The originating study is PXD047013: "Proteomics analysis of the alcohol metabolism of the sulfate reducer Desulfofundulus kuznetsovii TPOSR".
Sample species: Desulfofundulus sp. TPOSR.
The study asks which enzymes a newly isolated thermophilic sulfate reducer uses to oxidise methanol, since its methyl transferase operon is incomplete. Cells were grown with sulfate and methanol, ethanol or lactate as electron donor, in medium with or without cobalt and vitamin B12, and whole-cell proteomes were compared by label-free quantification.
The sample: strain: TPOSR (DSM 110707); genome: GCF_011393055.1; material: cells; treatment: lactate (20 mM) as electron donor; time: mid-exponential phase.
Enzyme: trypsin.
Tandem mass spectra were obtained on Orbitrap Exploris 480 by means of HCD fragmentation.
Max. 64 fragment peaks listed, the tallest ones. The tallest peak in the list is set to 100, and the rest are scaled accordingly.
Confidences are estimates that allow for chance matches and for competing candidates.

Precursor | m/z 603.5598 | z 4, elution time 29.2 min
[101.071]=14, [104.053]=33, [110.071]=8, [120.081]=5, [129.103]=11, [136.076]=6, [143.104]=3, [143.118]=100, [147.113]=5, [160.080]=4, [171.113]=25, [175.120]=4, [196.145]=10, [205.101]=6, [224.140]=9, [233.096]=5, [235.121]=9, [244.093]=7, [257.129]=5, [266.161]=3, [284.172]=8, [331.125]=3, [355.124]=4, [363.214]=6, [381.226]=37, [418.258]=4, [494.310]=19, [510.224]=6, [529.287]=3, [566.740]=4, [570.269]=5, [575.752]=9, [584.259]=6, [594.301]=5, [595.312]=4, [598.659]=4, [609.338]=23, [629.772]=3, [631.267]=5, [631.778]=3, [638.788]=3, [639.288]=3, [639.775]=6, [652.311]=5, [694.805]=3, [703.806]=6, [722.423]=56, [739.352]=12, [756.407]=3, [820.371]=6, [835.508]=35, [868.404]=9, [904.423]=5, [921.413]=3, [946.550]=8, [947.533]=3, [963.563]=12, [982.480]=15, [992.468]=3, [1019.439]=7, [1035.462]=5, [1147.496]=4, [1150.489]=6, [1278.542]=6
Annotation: a2 at 143.118, y6 at 722.423, y3 at 381.226, y7 at 835.508, imm(M) at 104.053, b2 at 171.113, y5 at 609.338, y4 at 494.310, imm(Q) at 101.071, y8 at 963.563, y1-H2O at 129.103, PH internal at 235.121, y2 at 284.172, imm(H) at 110.071, DQ internal at 244.093, y3-H2O at 363.214, imm(Y) at 136.076, MT-CO internal at 205.101, y1 at 147.113, MT internal at 233.096, y7²⁺ at 418.258, y10-NH3²⁺ at 595.312, TND internal at 331.125, y2-H2O at 266.161
First choice: GLMTTVHSYTNDQQILDLPHK, probability 0.90
Modified residues: none
Chemical formula: C105H167N29O34S
Order taken from the database: G1-L2, M3-Q13